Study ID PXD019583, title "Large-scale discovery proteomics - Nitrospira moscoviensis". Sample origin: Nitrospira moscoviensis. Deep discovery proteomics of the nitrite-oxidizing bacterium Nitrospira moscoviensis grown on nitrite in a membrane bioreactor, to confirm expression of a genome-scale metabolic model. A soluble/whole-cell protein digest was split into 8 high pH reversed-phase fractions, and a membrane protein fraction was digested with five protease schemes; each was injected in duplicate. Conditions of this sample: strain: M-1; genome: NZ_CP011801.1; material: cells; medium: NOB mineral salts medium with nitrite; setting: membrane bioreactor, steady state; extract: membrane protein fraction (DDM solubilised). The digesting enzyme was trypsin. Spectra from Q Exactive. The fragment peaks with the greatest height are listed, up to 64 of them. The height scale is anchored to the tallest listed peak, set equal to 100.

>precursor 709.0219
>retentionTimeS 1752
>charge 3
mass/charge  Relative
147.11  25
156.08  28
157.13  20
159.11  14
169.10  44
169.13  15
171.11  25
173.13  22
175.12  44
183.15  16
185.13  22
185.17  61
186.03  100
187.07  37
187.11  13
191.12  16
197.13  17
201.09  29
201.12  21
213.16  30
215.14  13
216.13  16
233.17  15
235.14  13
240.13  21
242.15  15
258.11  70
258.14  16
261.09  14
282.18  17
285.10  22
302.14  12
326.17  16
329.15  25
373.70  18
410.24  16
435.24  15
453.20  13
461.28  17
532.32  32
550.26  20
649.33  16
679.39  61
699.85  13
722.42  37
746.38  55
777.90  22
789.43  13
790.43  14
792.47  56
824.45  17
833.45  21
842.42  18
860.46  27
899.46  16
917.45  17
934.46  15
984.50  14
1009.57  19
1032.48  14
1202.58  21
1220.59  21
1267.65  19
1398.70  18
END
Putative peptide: AGEALEGVMEEGKSFVESKK (strong, 90%)
Monoisotopic mass: 2124.0409 Da
Error: +1.4 ppm
Intensity explained: 16%
Cleavages seen: 9 of 19
Organism: Nitrospira moscoviensis
Observed mass: 2124.044 Da
Order not fixed by the main ion series: A1-E3, G7-V8, G12-K13, S14-K19
Explained peaks: {"147.11": "y1", "258.11": "b3", "329.15": "b4", "699.85": "y12^2", "777.90": "y14^2", "824.45": "y7", "842.42": "y15^2", "1009.57": "y9", "1267.65": "y11", "1398.70": "y12"}